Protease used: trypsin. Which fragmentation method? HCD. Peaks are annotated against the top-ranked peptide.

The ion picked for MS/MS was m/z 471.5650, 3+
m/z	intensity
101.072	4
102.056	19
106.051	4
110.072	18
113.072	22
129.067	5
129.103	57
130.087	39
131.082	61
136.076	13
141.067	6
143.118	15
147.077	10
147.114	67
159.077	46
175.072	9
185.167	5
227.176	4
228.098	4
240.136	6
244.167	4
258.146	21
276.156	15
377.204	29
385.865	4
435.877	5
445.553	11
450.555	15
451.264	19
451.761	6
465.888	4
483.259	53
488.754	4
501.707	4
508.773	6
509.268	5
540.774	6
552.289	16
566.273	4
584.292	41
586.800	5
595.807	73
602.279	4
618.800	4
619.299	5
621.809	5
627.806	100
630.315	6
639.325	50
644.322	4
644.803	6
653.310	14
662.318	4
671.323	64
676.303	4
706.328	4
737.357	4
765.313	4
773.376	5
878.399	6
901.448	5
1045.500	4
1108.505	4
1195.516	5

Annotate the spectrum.
- y1+, 147.114
- y2+, 276.156
- y3+, 377.204
- y8++, 483.259
- y9++, 540.774
- y10++, 584.292
- y11++, 627.806
- y12++, 671.323
- b2+, 159.077
- y1-H2O+, 129.103
- y1-NH3+, 130.087
- y2-H2O+, 258.146
- y9-CH4SO++, 508.773
- y10-CH4SO++, 552.289
- y11-CH4SO++, 595.807
- y11-H2O++, 618.800
- y11-NH3++, 619.299
- y12-CH4SO++, 639.325
- y12-H2O++, 662.318
- b2-H2O+, 141.067
- b3-H2O+, 228.098
- a2+, 131.082
- parent-NH3+++, 465.888
- int SS-CO, 147.077
- int SS, 175.072
- imm E, 102.056

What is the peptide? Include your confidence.
1. ASSSDM(+15.99)RTAITEK: 0.99